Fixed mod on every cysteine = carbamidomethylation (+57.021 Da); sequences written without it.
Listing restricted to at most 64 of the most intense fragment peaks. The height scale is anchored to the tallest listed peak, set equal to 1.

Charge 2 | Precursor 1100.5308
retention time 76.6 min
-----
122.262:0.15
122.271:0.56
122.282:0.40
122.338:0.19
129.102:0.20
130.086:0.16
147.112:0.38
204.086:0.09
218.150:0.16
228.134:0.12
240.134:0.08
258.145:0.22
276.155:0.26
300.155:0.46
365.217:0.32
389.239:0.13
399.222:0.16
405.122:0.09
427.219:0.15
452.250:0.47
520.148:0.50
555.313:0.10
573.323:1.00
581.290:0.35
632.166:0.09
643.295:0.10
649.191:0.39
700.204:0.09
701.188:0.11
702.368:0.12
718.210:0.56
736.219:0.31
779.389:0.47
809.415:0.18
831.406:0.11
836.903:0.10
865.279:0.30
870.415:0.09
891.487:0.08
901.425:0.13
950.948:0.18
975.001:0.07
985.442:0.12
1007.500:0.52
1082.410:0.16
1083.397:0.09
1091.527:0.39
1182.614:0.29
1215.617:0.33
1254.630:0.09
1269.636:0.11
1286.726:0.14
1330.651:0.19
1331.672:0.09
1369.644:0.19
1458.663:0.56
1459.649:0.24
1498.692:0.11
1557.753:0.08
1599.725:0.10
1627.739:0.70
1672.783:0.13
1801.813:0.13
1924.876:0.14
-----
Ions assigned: 573.323 = y5+ | 1627.739 = b14+ | 1007.500 = y17++ | 779.389 = y13++ | 300.155 = b3+ | 1091.527 = parent-H2O++ | 147.112 = y1+ | 1215.617 = y10+ | 276.155 = y2+ | 258.145 = y2-H2O+ | 129.102 = y1-H2O+ | 1369.644 = b12+ | 1330.651 = y11+ | 950.948 = y16++ | 130.086 = y1-NH3+ | 399.222 = b4+ | 427.219 = internal EPSL | 1924.876 = b17+ | 1801.813 = y15+ | 389.239 = y3+ | 901.425 = y15++ | 1672.783 = y14+ | 985.442 = b9+ | 702.368 = y6+ | 228.134 = internal NL | 831.406 = y7+ | 1498.692 = b13+ | 643.295 = b6+ | 836.903 = y14++ | 555.313 = y5-H2O+ | 870.415 = b8+ | 1254.630 = b11+ | 1557.753 = y13+
Matches:
* ADIVEDNLDLRDEEPSLEK | 99%
Molecular formula: C92H150N24O38
Monoisotopic mass: 2199.0543 Da
Mass error: -3.3 ppm
Explained intensity: 51%
Cleavages seen: 14 of 18
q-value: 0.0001
From protein: Folylpolyglutamate synthase (Mp_5g23700, A0AAF6BLK3)
Position in protein: 310-328
Neutral mass: 2199.047 Da

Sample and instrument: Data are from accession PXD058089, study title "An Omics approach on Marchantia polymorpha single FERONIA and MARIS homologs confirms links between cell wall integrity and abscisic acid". The specimen is from Marchantia polymorpha. Experimental condition: run type: fraction series; material: thallus with rhizoids; pooled conditions: Tak-1, Tak-2, Mpfer-1, Mpmri-1; extract: strong cation exchange fractionation; fraction: SCX fraction 5. Proteins were cut into peptides with trypsin. Note that the data were acquired on Q Exactive Plus with HCD fragmentation.